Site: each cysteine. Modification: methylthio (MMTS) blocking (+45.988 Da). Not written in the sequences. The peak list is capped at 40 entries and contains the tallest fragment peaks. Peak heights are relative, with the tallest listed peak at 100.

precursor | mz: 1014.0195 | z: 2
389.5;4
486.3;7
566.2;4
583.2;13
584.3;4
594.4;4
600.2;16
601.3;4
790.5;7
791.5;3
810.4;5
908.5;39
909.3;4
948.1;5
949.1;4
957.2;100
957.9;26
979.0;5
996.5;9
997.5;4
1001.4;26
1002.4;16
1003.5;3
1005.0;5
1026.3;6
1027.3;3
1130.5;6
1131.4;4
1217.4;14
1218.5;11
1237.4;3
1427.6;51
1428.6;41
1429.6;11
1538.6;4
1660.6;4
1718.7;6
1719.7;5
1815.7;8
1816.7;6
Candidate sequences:
  NPPYQPISEPNPVNLYGK [firm, 99%]
Modifications: none | Share of listed intensity explained: 83% | Protein's organism: Bemisia tabaci | Neutral mass: 2026.024 Da
Marked peaks:
- y5, 594.4
- y7, 790.5
- y9, 1001.4
- y10, 1130.5
- y11, 1217.4
- y13, 1427.6
- y15, 1718.7
- y16, 1815.7
- y16^2, 908.5
- y17^2, 957.2
- b5, 600.2
- b7, 810.4
- b9, 1026.3
- b11, 1237.4
- b15, 1660.6
- y14-NH3, 1538.6
- b5-NH3, 583.2
- precursor-H2O^2, 1005.0
- b5-NH3 iso1, 584.3
- b5 iso1, 601.3
- y7 iso1, 791.5
- y9 iso1, 1002.4
- b9 iso1, 1027.3
- y10 iso1, 1131.4
- y11 iso1, 1218.5
- y13 iso1, 1428.6
- y15 iso1, 1719.7
- y16 iso1, 1816.7

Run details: The sample comes from Bemisia tabaci. Whole-body proteomes of nine laboratory-reared whitefly populations from two cryptic species (MEAM1 and MED) differing in their ability to transmit Tomato yellow leaf curl virus were compared. The aim was to find insect and bacterial symbiont proteins associated with efficient virus transmission, with three biological and three technical replicates per population. Conditions of this sample: material: whole adult insects; medium: cotton seedlings. Digest: trypsin. Instrument = LTQ Orbitrap Velos. MS2 resolution: low (0.5 m/z tolerance).